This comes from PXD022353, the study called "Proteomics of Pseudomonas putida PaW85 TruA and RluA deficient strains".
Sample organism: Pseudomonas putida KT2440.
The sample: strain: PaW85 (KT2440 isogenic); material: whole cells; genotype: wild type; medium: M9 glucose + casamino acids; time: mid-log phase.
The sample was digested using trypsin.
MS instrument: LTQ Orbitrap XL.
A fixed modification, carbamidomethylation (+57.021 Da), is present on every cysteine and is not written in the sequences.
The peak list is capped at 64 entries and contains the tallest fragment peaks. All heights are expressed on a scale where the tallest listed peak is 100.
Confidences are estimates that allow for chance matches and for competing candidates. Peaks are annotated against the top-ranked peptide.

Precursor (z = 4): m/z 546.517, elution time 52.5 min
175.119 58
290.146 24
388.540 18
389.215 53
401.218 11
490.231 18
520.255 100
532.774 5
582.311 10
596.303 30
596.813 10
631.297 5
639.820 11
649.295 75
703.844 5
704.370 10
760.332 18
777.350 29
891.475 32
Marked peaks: 520.255 is y4, 649.295 is y5, 175.119 is y1, 389.215 is y3, 596.303 is b10 2+, 777.350 is y6, 290.146 is y2, 760.332 is y6-NH3, 490.231 is b8 2+, 639.820 is b11 2+, 703.844 is b12 2+, 631.297 is y5-H2O
Peptide: CGHRPNKEIVSQQEMVDR, firm
PTMs: only the fixed ones | Theoretical neutral mass: 2182.0372 Da | Share of listed intensity explained: 81% | Bond coverage: 9 of 17 | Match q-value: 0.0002 | Stretches of unproven order: C1-E8, I9-V10